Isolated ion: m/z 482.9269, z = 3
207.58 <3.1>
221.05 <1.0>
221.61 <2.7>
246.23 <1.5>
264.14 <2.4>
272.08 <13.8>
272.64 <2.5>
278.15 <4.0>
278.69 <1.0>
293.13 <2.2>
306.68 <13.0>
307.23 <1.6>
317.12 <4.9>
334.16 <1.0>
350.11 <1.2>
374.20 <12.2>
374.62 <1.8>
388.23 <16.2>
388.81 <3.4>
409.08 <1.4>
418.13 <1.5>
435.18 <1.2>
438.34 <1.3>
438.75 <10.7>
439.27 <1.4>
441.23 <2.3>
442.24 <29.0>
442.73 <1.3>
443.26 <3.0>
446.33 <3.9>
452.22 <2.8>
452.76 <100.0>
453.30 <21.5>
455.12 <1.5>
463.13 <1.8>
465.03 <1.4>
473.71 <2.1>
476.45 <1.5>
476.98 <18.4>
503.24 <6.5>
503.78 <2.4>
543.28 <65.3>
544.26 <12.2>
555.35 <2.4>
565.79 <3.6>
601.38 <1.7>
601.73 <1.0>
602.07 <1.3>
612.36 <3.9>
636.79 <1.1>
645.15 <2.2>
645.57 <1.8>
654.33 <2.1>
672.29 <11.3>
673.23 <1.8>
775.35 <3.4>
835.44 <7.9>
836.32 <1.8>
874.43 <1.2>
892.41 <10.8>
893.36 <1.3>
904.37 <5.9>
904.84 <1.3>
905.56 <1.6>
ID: (+304.21)-HLGYEPEAAR
How sure: secure, 99%
Modified residues: a TMTpro tag on the N-terminus
Molecular formula: C58[13C]7H100N16[15N]2O19
Precursor error: +0.1 ppm
Intensity explained: 76%
Precursor neutral mass: 1445.759 Da
Stretches of unproven order: A8-R10
Assigned peaks: y3 = 317.12; y4 = 446.33; y5 = 543.28; y5++ = 272.08; y6 = 672.29; y7 = 835.44; y8 = 892.41; y9++ = 503.24; b1 = 442.24; b1++ = 221.61; b2 = 555.35; b2++ = 278.15; b3 = 612.36; b3++ = 306.68; b4 = 775.35; b4++ = 388.23; b5 = 904.37; b5++ = 452.76; b7++ = 565.79; y6-H2O = 654.33; precursor-H2O+++ = 476.98; y5 M+1 = 544.26; y6 M+1 = 673.23; y7 M+1 = 836.32; y8 M+1 = 893.36

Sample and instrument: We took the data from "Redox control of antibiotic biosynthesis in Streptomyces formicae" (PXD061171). Source species: Streptomyces formicae. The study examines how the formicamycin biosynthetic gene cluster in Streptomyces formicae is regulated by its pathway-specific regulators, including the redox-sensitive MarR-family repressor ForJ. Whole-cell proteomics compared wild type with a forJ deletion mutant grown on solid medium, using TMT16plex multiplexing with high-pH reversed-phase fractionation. Recorded for this sample: material: whole-cell biomass; medium: SFM agar; time: 5 days growth. Proteolysis was carried out with trypsin. The measurements used Orbitrap Eclipse as the mass spectrometer and CID for fragmentation. Fragments were measured at unit resolution, so match them within 0.5 m/z.